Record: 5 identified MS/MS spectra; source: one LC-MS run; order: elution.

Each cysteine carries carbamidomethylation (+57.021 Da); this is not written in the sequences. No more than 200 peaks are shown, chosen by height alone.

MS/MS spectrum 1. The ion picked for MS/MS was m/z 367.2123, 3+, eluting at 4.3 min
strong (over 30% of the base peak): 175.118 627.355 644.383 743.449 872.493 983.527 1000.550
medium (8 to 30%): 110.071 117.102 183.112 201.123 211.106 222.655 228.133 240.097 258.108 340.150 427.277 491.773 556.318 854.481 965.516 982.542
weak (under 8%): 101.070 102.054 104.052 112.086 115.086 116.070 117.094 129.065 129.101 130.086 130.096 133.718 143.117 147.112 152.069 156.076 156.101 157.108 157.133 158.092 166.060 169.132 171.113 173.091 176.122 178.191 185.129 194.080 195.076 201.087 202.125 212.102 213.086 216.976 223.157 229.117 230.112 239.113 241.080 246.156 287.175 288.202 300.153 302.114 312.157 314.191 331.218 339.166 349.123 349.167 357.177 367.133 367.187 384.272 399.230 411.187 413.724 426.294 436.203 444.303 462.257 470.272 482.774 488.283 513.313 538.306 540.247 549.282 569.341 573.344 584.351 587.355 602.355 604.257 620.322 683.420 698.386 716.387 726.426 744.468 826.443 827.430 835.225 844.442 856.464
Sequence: VQEVAELRR, almost certain
Cleavages seen: 8 of 8
Neutral mass: 1098.615 Da
Residues whose order the peaks leave open: none
Assignments: y1 = 175.118 | y2 = 331.218 | y3 = 444.303 | y3^2 = 222.655 | y4 = 573.344 | y4^2 = 287.175 | y5 = 644.383 | y6 = 743.449 | y7 = 872.493 | y8 = 1000.550 | b2 = 228.133 | b3 = 357.177 | y1-18 = 157.108 | y1-17 = 158.092 | y2-17 = 314.191 | y3-18 = 426.294 | y3-17 = 427.277 | y4-17 = 556.318 | y5-17 = 627.355 | y6-17 = 726.426 | y7-18 = 854.481 | y8-18 = 982.542 | y8-17 = 983.527 | y8-18^2 = 491.773 | b2-17 = 211.106 | b3-18 = 339.166 | b3-17 = 340.150 | int. VA-28 = 143.117 | int. VA = 171.113 | int. AE-28 = 173.091 | int. AE = 201.087 | int. EV-28 = 201.123 | int. EV = 229.117 | int. QE-28 = 230.112 | int. QE-18 = 240.097 | int. QE = 258.108 | int. EVA = 300.153 | int. AELR = 470.272 | Imm-Q = 101.070 | Imm-E = 102.054 | Imm-R-17 = 112.086 | y1 isotope = 176.122 | int. EV-28 isotope = 202.125 | y3^2 isotope = 223.157

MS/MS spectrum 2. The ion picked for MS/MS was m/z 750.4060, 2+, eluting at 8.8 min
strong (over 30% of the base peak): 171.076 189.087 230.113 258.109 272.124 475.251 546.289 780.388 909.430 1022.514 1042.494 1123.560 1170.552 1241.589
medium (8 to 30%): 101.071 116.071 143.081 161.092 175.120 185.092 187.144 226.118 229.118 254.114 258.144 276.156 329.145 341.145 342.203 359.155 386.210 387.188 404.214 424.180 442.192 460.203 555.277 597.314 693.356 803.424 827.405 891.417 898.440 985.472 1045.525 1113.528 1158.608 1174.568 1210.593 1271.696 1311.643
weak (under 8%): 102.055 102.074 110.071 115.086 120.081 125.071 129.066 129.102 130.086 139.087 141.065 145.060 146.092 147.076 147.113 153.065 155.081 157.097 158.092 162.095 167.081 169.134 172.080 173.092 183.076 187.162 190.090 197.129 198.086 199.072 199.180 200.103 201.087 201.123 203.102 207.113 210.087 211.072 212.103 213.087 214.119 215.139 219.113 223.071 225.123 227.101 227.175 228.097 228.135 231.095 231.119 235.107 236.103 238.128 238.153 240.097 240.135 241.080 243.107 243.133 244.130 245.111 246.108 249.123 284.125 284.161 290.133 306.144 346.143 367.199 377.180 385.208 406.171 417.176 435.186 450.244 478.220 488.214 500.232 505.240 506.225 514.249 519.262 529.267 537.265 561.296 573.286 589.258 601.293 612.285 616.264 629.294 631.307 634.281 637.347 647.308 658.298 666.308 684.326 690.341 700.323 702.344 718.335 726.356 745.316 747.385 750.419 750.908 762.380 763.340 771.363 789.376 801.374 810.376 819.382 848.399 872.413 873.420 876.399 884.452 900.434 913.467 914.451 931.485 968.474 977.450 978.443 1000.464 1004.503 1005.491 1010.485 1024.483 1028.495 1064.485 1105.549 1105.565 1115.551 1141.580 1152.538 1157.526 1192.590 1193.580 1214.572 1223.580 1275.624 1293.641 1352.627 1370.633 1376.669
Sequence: VELLNQLEEEKR, highly likely
Cleavages seen: 8 of 11
Neutral mass: 1498.797 Da
Residues whose order the peaks leave open: V1-E2, E9-K11
Assignments: y1 = 175.120 | y4 = 561.296 | y5 = 690.341 | y6 = 803.424 | y7 = 931.485 | y8 = 1045.525 | y9 = 1158.608 | y10 = 1271.696 | b2 = 229.118 | b3 = 342.203 | y1-17 = 158.092 | y7-18 = 913.467 | y7-17 = 914.451 | y8-17 = 1028.495 | y9-17 = 1141.580 | a2 = 201.123 | Imm-Q = 101.071 | Imm-E = 102.055 | Imm-Q isotope = 102.074

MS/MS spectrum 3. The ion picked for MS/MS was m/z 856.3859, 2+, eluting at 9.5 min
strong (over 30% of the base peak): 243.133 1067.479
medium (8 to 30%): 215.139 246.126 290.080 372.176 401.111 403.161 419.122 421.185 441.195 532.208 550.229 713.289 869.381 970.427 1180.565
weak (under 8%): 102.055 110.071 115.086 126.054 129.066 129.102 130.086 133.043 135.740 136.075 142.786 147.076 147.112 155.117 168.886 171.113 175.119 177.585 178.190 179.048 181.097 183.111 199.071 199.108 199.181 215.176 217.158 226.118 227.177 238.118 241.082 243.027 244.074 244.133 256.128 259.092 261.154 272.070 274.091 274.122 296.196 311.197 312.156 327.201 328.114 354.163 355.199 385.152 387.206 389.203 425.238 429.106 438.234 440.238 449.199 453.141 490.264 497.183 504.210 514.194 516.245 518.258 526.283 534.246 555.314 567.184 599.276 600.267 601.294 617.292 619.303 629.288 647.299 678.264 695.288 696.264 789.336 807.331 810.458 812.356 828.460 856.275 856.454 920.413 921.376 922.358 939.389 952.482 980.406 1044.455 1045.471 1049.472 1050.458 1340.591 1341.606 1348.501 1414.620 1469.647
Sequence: LEECLPTGVYECNK, almost certain
Cleavages seen: 12 of 13
Neutral mass: 1710.757 Da
Residues whose order the peaks leave open: L1-E2
Assignments: y1 = 147.112 | y2 = 261.154 | y3 = 421.185 | y4 = 550.229 | y5 = 713.289 | y6 = 812.356 | y7 = 869.381 | y8 = 970.427 | y9 = 1067.479 | y9^2 = 534.246 | y10 = 1180.565 | y11 = 1340.591 | y12 = 1469.647 | b2 = 243.133 | b3 = 372.176 | b4 = 532.208 | y1-18 = 129.102 | y1-17 = 130.086 | y2-17 = 244.133 | y5-18 = 695.288 | y5-17 = 696.264 | y9-18 = 1049.472 | y9-17 = 1050.458 | b3-18 = 354.163 | b4-18 = 514.194 | a2 = 215.139 | a4 = 504.210 | int. PT-28 = 171.113 | int. PT-18 = 181.097 | int. PT = 199.108 | int. PTG-18 = 238.118 | int. EE-18 = 241.082 | int. CL-28 = 246.126 | int. PTG = 256.128 | int. EE = 259.092 | int. EC-18 = 272.070 | int. CL = 274.122 | int. EC = 290.080 | int. PTGV = 355.199 | int. ECL-18 = 385.152 | int. EEC-18 = 401.111 | int. ECL = 403.161 | int. EEC = 419.122 | int. GVYE = 449.199 | int. YEC = 453.141 | int. PTGVY = 518.258 | int. YECN = 567.184 | int. PTGVYE = 647.299 | Imm-E = 102.055 | Imm-C(cam) = 133.043 | Imm-Y = 136.075 | y11 isotope = 1341.606

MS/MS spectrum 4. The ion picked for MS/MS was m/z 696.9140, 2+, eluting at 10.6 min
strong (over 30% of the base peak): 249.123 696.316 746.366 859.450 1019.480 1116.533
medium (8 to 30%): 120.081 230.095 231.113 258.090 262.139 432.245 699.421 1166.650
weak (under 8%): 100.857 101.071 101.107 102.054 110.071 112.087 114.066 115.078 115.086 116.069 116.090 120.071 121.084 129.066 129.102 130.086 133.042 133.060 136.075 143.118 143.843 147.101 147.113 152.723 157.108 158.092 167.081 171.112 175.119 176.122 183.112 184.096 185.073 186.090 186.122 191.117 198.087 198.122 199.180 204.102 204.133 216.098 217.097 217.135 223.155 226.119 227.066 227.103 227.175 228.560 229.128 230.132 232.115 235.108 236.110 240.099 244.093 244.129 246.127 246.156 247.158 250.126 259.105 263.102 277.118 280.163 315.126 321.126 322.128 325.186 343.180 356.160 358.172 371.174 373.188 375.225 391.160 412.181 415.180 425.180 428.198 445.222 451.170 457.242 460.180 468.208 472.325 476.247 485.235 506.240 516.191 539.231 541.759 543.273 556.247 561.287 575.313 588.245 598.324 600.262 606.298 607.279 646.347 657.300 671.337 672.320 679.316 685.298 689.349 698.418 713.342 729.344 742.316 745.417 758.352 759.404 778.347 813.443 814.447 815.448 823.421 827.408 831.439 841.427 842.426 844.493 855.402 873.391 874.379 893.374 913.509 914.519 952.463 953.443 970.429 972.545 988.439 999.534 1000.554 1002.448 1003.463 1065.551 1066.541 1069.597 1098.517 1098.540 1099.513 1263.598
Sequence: LLPPGAVVAVGASGGK, highly likely
Cleavages seen: 10 of 15
Neutral mass: 1391.813 Da
Residues whose order the peaks leave open: G5-A6, G11-G14
Assignments: y1 = 147.113 | y2 = 204.133 | y6 = 476.247 | y7 = 575.313 | y8 = 646.347 | y9 = 745.417 | y10 = 844.493 | y12 = 972.545 | y13 = 1069.597 | y14 = 1166.650 | b2 = 227.175 | y1-18 = 129.102 | y1-17 = 130.086 | y2-18 = 186.122 | y3-17 = 244.129 | a2 = 199.180 | Imm-K = 101.107

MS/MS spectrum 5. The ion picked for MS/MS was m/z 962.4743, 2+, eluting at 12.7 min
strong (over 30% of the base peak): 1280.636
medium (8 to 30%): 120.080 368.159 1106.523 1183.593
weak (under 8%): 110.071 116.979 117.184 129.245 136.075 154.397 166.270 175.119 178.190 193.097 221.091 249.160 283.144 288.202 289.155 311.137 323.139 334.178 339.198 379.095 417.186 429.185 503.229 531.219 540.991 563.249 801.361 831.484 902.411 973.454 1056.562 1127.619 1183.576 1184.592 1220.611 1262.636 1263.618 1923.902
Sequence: GYFYIPPLATHTICDR, almost certain
Cleavages seen: 10 of 15
Neutral mass: 1922.934 Da
Residues whose order the peaks leave open: G1-Y2, P7-L8, H11-T12, I13-D15
Assignments: y1 = 175.119 | y4 = 563.249 | y6 = 801.361 | y7 = 902.411 | y8 = 973.454 | y10 = 1183.593 | y11 = 1280.636 | b2 = 221.091 | b3 = 368.159 | b4 = 531.219 | y11-18 = 1262.636 | y11-17 = 1263.618 | a2 = 193.097 | a4 = 503.229 | int. YF-28 = 283.144 | int. YF = 311.137 | Imm-H = 110.071 | Imm-F = 120.080 | Imm-Y = 136.075 | y10 isotope = 1184.592

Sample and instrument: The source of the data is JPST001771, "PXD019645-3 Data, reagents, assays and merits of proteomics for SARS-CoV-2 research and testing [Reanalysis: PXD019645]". Conditions of this sample: material: cells. Proteolysis was carried out with trypsin. The spectra were recorded on Orbitrap Fusion Lumos.